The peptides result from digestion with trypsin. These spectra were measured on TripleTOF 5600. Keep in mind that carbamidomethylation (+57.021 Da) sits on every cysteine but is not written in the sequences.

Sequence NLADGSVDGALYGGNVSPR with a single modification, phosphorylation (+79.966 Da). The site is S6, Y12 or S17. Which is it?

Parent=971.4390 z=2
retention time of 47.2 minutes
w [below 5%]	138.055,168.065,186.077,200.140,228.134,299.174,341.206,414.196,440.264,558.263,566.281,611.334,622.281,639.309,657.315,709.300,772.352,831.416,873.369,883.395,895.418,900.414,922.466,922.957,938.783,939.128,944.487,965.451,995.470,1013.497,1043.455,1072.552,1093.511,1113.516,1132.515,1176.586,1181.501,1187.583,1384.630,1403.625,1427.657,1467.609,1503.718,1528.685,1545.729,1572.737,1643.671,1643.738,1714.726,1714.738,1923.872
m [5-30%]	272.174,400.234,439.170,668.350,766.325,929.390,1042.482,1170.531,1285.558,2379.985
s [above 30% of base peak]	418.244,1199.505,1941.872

The site of modification is S17; the peptide is NLADGSVDGALYGGNVS[Phospho]PR. S17 accounts for y3 at 439.170, y6 at 709.300 and y7 at 766.325, which Y12 cannot do. The ions y7 at 766.325, y8 at 929.390 and y11 at 1170.531 fit S17 and not S6.

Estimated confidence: 99%
Interpreted peaks: a2 = 200.140 | b2 = 228.134 | y2 = 272.174 | b3 = 299.174 | b4 = 414.196 | y3 = 439.170 | y4-H3PO4 = 440.264 | y6-H3PO4 = 611.334 | b7-H2O = 639.309 | b7 = 657.315 | y7-H3PO4 = 668.350 | y6 = 709.300 | y7 = 766.325 | b8 = 772.352 | y8-H3PO4 = 831.416 | b10-NH3 = 883.395 | b10 = 900.414 | prec-H3PO4²⁺ = 922.466 | y8 = 929.390 | y9-H3PO4 = 944.487 | b11-H2O = 995.470 | b11 = 1013.497 | y9 = 1042.482 | y11-H3PO4 = 1072.552 | y10 = 1113.516 | y11 = 1170.531 | y12-H3PO4 = 1187.583 | y12 = 1285.558 | y13 = 1384.630 | b16 = 1503.718 | y15 = 1528.685 | y16-H3PO4 = 1545.729 | b17-H3PO4 = 1572.737 | y16 = 1643.738 | y17 = 1714.738 | prec = 1941.872